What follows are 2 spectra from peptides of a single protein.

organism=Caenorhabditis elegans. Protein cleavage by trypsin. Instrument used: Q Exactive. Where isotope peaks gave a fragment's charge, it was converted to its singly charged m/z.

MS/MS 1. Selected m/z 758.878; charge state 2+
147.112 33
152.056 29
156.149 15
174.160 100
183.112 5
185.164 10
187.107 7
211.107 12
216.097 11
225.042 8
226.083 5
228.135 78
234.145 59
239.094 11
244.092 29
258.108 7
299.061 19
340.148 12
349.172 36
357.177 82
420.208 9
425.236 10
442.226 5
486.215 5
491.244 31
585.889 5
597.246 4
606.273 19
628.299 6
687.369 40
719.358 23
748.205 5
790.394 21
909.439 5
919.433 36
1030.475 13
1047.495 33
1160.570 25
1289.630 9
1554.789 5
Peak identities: 147.112 = y1 | 234.145 = y2 | 349.172 = y3 | 420.208 = y4 | 491.244 = y5 | 606.273 = y6 | 719.358 = y7 | 790.394 = y8 | 919.433 = y9 | 1047.495 = y10 | 1160.570 = y11 | 1289.630 = y12 | 228.135 = b2 | 357.177 = b3 | 1030.475 = y10-NH3 | 211.107 = b2-NH3 | 340.148 = b3-NH3 | 216.097 = internal-NE-CO | 226.083 = internal-NE-H2O | 244.092 = internal-NE | 258.108 = internal-QE | 442.226 = internal-LQEA
Potential peptides:
* INELQEALDAAN(deam)SK [0.99]

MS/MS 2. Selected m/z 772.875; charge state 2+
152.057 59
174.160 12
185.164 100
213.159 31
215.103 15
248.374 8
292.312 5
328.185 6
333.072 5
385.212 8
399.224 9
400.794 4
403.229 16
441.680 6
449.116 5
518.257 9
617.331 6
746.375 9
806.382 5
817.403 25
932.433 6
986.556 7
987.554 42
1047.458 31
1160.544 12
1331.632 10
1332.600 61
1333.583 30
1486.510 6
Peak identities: 403.229 = y3 | 518.257 = y4 | 617.331 = y5 | 746.375 = y6 | 817.403 = y7 | 932.433 = y8 | 1047.458 = y9 | 1160.544 = y10 | 1332.600 = y12 | 213.159 = b2 | 385.212 = b4 | 185.164 = a2 | 215.103 = internal-VD
Potential peptides:
* LVGDLDDAQ(deam)VDVER [0.98]

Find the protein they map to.
Myosin-4 (unc-54, P02566).